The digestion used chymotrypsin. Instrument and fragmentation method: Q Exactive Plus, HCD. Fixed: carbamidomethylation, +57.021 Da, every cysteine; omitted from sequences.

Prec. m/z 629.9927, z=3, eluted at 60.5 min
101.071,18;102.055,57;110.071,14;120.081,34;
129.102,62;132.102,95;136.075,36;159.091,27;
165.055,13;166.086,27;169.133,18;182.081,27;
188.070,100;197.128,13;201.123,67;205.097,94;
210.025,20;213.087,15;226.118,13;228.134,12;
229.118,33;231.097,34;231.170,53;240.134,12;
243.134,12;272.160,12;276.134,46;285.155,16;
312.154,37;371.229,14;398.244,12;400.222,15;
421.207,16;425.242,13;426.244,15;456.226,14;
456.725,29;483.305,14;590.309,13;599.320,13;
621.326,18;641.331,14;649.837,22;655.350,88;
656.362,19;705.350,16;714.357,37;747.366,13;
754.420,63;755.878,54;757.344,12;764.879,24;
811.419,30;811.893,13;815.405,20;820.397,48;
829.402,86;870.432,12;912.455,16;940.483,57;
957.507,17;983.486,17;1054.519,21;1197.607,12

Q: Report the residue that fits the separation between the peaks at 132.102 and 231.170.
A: Gap 99.068: valine (V), residue mass 99.068.

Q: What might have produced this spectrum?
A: VRNLGDVGEKETETEVL
Confidence: almost certain, 99%

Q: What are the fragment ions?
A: {"132.102": "y1", "231.170": "y2", "590.309": "y5", "820.397": "y7", "483.305": "b4", "655.350": "b6", "754.420": "b7", "940.483": "b9", "1197.607": "b11", "599.320": "b11^2+", "649.837": "b12^2+", "714.357": "b13^2+", "764.879": "b14^2+", "829.402": "b15^2+", "120.081": "b2-NH3^2+", "641.331": "b12-NH3^2+", "705.350": "b13-H2O^2+", "755.878": "b14-H2O^2+", "870.432": "b16-NH3^2+", "285.155": "int(NLG)", "102.055": "immonium E"}

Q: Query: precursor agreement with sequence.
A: m/z calculated: 629.9935. Resulting error: -1.2 ppm.

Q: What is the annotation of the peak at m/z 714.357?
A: At m/z 714.357 the ion is b13^2+, which denotes the first 13 residues (VRNLGDVGEKETE), charge 2+.

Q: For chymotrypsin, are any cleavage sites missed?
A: 1 missed, following L4.